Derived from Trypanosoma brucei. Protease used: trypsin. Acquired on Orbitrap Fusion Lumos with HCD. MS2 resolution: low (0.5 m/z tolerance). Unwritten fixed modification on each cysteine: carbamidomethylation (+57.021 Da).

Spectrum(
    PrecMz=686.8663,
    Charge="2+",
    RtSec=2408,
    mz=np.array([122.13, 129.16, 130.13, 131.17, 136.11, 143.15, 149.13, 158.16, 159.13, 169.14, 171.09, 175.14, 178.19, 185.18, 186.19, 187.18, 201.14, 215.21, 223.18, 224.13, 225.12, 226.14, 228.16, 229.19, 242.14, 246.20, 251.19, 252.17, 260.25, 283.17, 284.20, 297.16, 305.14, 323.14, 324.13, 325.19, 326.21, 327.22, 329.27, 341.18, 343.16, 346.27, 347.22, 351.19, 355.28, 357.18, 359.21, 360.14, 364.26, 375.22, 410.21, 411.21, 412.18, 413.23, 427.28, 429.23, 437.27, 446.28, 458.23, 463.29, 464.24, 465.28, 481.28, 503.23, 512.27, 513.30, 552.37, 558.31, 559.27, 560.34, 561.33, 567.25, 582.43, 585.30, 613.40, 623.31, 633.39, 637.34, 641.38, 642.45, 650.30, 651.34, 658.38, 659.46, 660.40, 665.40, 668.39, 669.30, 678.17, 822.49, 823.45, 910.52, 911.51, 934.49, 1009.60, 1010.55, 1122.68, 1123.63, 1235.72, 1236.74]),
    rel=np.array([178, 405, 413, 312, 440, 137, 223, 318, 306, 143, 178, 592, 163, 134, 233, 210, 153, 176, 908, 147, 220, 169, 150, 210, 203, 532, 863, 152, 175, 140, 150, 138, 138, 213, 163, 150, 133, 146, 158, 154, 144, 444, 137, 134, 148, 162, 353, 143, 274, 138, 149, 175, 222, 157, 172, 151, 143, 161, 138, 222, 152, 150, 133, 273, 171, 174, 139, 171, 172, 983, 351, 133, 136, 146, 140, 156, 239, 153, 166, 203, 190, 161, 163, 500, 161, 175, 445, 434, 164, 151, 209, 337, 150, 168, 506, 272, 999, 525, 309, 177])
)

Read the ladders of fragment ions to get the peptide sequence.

The precursor appears at m/z 686.8663 with charge 2+; its neutral mass is 1371.718 Da.

In the y series, reading runs from the C-terminus and begins at water plus a proton (19.018):
y1 175.14: +156.12 = R
y2 246.20: +71.06 = A
y3 359.21: +113.01 = L/I
y5 637.34: +278.13 = a mass that would fit D + Y, or F + M, or M + M(+15.99)
y? 823.45: +186.11 = a mass that would fit W, or A + D, or E + G, or S + V
y? 910.52: +87.07 = S
y? 1009.60: +99.08 = V
y? 1122.68: +113.08 = L/I
y? 1235.72: +113.04 = L/I
Remaining mass between the last y ion and MH+: 137.01 = H

b series, read from the N-terminus, starting from a proton (1.007):
b2 251.19: +250.18 = a mass that would fit H + L/I, or S + Y
b3 364.26: +113.07 = L/I
b4 463.29: +99.03 = V

So far the sequence reads HLLVS[186.11][278.13]LAR, with masses in place of the unread parts. Read L as L or I.

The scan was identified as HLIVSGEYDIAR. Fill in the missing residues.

Gap 186.11 -> GE (186.064)
Gap 278.13 -> YD (278.090)
Calculated mass 1371.715 Da; observed 1371.718 Da.

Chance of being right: 0.99
Explained peaks:
- Y immonium, 136.11
- y(1)-NH3, 158.16
- y(1), 175.14
- a(2), 223.18
- y(2)-H2O, 228.16
- y(2)-NH3, 229.19
- y(2), 246.20
- b(2), 251.19
- b(3)-H2O, 346.27
- y(3), 359.21
- b(3), 364.26
- b(4), 463.29
- y(5), 637.34
- p-H2O^2, 678.17
- y(7), 823.45
- y(8), 910.52
- y(8) isotope, 911.51
- y(9), 1009.60
- y(9) isotope, 1010.55
- y(10), 1122.68
- y(10) isotope, 1123.63
- y(11), 1235.72
- y(11) isotope, 1236.74